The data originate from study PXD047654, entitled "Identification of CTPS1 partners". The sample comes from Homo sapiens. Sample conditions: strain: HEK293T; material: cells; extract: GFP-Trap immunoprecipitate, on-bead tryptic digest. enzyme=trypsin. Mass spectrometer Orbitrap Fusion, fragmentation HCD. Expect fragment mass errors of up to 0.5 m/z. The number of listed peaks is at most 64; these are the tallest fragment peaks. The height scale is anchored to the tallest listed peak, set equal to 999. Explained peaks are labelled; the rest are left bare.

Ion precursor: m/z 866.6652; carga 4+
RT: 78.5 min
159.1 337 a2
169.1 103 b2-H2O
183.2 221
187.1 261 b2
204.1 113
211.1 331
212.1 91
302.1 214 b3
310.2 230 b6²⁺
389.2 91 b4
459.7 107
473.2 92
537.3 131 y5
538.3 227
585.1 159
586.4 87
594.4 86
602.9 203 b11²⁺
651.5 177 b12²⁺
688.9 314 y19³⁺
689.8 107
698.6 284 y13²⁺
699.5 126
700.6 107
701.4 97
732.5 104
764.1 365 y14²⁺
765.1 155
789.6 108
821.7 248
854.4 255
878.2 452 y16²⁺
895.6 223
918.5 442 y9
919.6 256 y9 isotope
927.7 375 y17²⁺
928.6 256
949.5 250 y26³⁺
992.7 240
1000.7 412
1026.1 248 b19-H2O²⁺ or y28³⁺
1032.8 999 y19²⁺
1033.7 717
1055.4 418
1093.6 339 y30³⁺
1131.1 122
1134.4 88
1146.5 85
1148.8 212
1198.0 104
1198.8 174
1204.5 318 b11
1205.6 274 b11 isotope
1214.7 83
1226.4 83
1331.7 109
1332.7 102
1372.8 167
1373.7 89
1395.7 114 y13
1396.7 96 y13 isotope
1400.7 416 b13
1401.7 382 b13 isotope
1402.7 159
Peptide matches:
1) DADSTEFRPNAPVPLVIDMPEHNPGNLGGTM(ox)R | 99%
PTMs: oxidation on M31; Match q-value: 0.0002; Organism: Homo sapiens; Observed mass: 3462.632 Da; Order not shown by the fragments: D1-A2, T5-E6, F7-A11, P14-L15, I17-D18, P20-N23, P24-L27, G28-R32